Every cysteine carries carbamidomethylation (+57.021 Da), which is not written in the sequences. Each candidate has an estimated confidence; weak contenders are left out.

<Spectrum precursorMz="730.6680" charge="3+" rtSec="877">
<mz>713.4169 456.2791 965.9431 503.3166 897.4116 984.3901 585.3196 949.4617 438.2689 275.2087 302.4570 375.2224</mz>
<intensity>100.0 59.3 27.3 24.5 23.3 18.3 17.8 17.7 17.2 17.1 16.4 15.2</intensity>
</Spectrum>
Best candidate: VCHELESEKEDDSEEVKK, probability 90%
Elemental formula: C89H144N24O38S
Intensity explained: 36%
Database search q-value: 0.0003
Protein: Peroxin-19 (100122352, A0A7M7GCY9)
Organism: Nasonia vitripennis
Observed mass: 2188.982 Da
Stretches of unproven order: V1-C2, E4-E8, K9-E10, D11-E14, E15-V16
Assignments:
- 275.21: y2+
- 503.32: y4+
- 897.41: y15++
- 949.46: y8+
- 965.94: y16++
- 984.39: b8+

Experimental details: Sample from Nasonia vitripennis. The digesting enzyme was trypsin. Instrument | Q Exactive HF.